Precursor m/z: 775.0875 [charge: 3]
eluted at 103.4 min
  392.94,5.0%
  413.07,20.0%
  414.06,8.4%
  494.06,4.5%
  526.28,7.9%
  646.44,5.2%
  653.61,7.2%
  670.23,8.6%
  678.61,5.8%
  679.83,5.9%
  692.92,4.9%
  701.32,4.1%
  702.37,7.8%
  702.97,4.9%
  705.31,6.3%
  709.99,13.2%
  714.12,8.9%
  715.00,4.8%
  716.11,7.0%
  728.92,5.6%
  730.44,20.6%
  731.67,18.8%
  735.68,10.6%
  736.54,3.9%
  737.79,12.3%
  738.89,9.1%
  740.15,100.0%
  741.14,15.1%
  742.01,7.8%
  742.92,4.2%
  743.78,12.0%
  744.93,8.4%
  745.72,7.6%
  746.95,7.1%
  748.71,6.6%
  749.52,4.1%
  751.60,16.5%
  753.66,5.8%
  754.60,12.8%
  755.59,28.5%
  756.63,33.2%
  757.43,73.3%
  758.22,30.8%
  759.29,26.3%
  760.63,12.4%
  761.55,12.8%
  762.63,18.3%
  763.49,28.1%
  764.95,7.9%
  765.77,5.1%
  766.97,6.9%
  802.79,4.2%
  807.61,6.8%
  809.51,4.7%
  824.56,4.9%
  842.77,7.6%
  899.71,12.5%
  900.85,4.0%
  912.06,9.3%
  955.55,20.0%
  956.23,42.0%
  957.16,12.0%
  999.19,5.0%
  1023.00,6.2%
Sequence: LLVDDGEAVGYGDPLVAILPPLS
Assignment confidence: 90%
Other possibilities: -
Modifications: none | Monoisotopic mass: 2322.2359 Da | Precursor error: +2.1 ppm | Share of listed intensity explained: 20% | Cleavages seen: 5 of 22 | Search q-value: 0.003 | Observed mass: 2322.241 Da
Matched peaks: 413.07 -> y4; 709.99 -> y7; 912.06 -> b9; 757.43 -> b15 2+; 899.71 -> b18 2+; 956.23 -> b19 2+

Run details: The protease here was trypsin. The fragments were produced by CID. The fragment scans are low resolution (about ±0.5 m/z).